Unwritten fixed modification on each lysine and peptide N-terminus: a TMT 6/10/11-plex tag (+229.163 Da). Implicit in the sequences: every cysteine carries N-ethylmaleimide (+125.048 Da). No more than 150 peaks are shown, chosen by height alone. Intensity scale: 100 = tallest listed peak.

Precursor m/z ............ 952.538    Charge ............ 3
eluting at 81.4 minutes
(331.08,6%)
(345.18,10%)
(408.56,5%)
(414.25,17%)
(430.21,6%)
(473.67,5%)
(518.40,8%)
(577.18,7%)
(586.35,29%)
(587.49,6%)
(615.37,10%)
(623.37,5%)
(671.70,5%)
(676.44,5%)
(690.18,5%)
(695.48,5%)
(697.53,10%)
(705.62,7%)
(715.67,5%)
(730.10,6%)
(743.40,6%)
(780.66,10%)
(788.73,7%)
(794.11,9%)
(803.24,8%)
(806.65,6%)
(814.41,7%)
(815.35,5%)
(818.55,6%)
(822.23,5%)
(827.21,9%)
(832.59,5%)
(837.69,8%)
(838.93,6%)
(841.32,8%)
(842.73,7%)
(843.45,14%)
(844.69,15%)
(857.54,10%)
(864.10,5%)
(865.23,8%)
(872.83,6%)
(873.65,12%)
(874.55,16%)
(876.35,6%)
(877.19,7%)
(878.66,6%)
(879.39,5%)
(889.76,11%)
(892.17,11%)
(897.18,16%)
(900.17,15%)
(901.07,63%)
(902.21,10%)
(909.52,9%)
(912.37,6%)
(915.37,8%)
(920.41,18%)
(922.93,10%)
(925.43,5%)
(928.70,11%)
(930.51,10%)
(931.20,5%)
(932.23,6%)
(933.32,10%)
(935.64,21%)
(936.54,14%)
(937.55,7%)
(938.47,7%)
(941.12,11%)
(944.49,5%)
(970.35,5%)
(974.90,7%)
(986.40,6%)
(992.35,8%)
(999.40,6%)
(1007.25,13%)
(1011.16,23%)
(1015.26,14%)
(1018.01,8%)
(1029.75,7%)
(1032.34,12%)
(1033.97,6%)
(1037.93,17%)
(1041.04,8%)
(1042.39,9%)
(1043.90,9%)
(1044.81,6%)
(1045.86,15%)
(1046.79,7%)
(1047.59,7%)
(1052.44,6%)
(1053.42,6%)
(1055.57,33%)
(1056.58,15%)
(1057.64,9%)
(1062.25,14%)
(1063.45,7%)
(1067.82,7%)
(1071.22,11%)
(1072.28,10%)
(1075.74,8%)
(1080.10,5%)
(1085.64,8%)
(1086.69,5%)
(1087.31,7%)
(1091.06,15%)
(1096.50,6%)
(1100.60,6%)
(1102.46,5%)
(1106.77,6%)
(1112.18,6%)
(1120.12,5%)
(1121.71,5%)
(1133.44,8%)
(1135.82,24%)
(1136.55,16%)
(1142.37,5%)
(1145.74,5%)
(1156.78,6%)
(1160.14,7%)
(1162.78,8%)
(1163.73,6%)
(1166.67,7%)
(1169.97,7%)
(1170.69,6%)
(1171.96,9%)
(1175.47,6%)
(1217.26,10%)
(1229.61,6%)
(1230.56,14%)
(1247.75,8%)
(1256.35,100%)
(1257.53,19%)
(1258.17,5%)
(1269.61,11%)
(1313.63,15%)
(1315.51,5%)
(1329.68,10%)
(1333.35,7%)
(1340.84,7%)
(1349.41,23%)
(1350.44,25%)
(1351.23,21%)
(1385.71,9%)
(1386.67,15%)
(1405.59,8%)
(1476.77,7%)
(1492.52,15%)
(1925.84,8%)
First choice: N(deam)GETLQISVGKVDVIQEPGLSGR (high, 95%)
PTMs: deamidation on N1; Theoretical neutral mass: 2854.5806 Da; Intensity explained: 30%; Cleavages seen: 11 of 22; Protein match: Thioredoxin-related transmembrane protein 4 (Tmx4, Q8C0L0); Order not fixed by the main ion series: G2-Q6, S8-V9, V14-I15, P18-R23
Annotation:
mz,ion
586.35,y6
843.45,y8
1055.57,y10
1170.69,y11
1269.61,y12
842.73,y14^2+
935.64,y16^2+
1256.35,y22^2+
345.18,b1
873.65,b6
986.40,b7
1229.61,b10
794.11,b11^2+
901.07,b13^2+
1007.25,b15^2+
1071.22,b16^2+
1135.82,b17^2+
414.25,y4-H2O
938.47,y9-H2O
1062.25,b16-H2O^2+
615.37,b4-NH3 or b10^2+
892.17,y15^2+ or b13-H2O^2+
587.49,y6 isotope
1056.58,y10 isotope

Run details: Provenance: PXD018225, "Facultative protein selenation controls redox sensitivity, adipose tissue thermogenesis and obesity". Origin (species): Mus musculus. Cleavage enzyme: trypsin. Precursors were fragmented using CID; instrument: LTQ Orbitrap Velos. Fragments were measured at unit resolution, so match them within 0.5 m/z.